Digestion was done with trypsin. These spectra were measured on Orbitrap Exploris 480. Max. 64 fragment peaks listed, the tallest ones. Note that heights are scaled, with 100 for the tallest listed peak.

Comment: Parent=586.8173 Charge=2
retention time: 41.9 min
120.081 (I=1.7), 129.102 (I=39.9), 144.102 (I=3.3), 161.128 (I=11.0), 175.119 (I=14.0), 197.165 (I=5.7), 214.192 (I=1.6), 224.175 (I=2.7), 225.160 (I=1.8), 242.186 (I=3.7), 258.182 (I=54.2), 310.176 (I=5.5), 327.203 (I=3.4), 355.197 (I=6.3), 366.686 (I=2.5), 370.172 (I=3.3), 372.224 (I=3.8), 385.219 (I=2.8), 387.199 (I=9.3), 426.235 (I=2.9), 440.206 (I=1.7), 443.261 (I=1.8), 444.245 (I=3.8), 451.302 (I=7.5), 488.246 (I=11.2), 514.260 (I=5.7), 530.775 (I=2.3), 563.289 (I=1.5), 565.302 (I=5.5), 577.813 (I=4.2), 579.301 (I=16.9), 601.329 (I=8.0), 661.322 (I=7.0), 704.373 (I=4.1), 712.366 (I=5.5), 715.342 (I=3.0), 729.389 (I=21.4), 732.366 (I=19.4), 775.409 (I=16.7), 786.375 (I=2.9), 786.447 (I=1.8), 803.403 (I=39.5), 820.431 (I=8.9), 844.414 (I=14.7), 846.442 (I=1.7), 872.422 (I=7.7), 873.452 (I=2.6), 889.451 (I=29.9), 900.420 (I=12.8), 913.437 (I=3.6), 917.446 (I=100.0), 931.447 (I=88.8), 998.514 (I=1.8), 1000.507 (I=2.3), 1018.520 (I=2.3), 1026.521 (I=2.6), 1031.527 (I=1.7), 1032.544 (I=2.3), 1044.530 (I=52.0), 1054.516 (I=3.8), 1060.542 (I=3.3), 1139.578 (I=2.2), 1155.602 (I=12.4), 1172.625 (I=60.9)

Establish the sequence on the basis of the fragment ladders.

Precursor record: m/z 586.8173 | charge 2+ | neutral mass 1171.620 Da.

Start at 19.018 (water plus a proton) and follow the y series from the C-terminus:
y1 175.119: +156.101 = R
y3 387.199: +212.080 = possibly D + P (order not shown)
y4 488.246: +101.047 = T
y5 601.329: +113.083 = L/I
y6 729.389: +128.060 = Q
y7 844.414: +115.025 = D
y8 931.447: +87.033 = S
y9 1044.530: +113.083 = L/I
Subtract the last y ion from the whole peptide (MH+): 128.10 = K

b ladder from the N-terminus, baseline proton = 1.007:
b2 242.186: +241.179 = possibly K + L/I (order not shown)
b4 444.245: +202.059 = possibly A + M, or D + S (order not shown)
b(n) 998.514: +554.269 = an unresolved gap
Gap from the last b ion to MH+ - H2O: 156.10 = R

What the steps support is KLSDQLT[gap 212.080]R; they leave the rest open. L stands for leucine or isoleucine, which have the same mass.

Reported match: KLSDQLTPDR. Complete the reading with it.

PD accounts for the 212.080 gap (calc. 212.080).
Whole peptide: calculated 1171.620 Da, measured 1171.620.

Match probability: 99%
Assigned peaks: {"175.119": "y1", "387.199": "y3", "488.246": "y4", "601.329": "y5", "729.389": "y6", "844.414": "y7", "931.447": "y8", "1044.530": "y9", "242.186": "b2", "444.245": "b4", "998.514": "b9", "370.172": "y3-NH3", "712.366": "y6-NH3", "913.437": "y8-H2O", "1026.521": "y9-H2O", "514.260": "y9-NH3++", "224.175": "b2-H2O", "225.160": "b2-NH3", "426.235": "b4-H2O", "214.192": "a2", "577.813": "precursor-H2O++", "1172.625": "precursor"}